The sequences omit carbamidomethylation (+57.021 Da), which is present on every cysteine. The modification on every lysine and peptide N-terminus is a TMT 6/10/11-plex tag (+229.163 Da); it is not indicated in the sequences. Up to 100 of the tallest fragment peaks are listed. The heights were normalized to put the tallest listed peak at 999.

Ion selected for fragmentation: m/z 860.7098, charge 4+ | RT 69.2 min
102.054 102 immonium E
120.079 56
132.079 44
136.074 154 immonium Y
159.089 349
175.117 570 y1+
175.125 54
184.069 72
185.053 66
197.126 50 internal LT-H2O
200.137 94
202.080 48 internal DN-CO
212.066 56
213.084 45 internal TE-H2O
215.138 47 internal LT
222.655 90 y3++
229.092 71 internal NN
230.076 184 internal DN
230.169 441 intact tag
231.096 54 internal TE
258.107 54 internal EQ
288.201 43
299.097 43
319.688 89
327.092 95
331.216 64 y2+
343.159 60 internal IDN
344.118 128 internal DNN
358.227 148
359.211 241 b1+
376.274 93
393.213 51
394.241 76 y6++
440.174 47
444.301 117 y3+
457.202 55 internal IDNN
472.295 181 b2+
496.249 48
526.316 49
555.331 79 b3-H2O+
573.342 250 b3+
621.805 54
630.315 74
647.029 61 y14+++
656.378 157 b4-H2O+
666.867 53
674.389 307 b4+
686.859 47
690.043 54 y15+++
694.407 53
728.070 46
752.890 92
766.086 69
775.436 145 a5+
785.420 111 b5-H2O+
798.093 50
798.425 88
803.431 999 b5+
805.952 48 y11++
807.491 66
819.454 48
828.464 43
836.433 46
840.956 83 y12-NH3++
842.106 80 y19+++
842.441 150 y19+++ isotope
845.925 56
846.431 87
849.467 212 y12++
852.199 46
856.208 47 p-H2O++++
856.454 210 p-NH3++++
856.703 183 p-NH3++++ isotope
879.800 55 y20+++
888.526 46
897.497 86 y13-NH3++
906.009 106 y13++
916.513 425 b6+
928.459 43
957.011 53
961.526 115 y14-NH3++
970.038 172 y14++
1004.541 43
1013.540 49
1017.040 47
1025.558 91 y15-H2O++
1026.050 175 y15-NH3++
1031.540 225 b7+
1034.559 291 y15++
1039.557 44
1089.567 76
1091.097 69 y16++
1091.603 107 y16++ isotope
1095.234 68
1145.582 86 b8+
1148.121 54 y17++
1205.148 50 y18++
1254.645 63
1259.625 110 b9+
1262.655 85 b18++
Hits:
* ELTTEIDNNIEQISSYKSEITELRR (confidence 95%)
Elemental formula: C142[13C]8H249N37[15N]2O52 | Monoisotopic mass: 3438.8248 Da | Precursor error: -4.3 ppm | Bond coverage: 19 of 24 | Source protein: Keratin, type I cytoskeletal 10 (KRT10, P13645) | Position in protein: 346-370 | Neutral mass: 3438.810 Da | Residues the ladder does not order: S15-S18, I20-E22

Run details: The sample originates from Mus musculus. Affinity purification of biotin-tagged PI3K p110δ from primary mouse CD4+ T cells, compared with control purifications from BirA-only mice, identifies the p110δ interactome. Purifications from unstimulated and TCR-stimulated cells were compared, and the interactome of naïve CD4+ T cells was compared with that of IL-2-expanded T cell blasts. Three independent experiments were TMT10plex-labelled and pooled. Sample conditions: material: CD4+ T cell blasts; extract: streptavidin affinity purification; mixed: p110δ-AviTag vs control pull-down, unstimulated vs TCR-stimulated. Digestion was done with trypsin. Setup: Q Exactive Plus, HCD.